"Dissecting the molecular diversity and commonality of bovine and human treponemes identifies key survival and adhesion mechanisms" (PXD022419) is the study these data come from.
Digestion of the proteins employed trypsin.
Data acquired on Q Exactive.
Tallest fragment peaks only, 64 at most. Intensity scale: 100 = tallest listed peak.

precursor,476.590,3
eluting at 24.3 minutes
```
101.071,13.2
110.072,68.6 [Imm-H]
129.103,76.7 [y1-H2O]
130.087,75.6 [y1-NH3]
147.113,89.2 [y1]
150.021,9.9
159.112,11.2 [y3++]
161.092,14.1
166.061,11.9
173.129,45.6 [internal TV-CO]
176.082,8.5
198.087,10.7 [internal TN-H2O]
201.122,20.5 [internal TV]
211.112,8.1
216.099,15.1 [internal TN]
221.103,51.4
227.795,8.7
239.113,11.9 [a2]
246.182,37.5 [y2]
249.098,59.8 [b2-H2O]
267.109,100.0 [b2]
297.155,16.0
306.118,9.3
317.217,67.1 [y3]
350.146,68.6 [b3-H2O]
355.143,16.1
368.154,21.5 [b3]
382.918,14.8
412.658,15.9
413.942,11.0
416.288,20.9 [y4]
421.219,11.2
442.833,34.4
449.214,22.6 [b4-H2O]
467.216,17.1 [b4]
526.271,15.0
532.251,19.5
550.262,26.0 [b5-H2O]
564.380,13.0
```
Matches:
* EHTVTAGTNTVAVK	firm
Mods: none
Elemental formula: C60H102N18O22
Calculated mass: 1426.7416 Da
Intensity explained: 74%
Backbone bonds with an ion: 7 of 13
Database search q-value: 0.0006
From protein: Ig-like domain-containing protein (HMPREF9195_00071, A0AA87TFY7)
Location: 108-121
Measured neutral mass: 1426.748 Da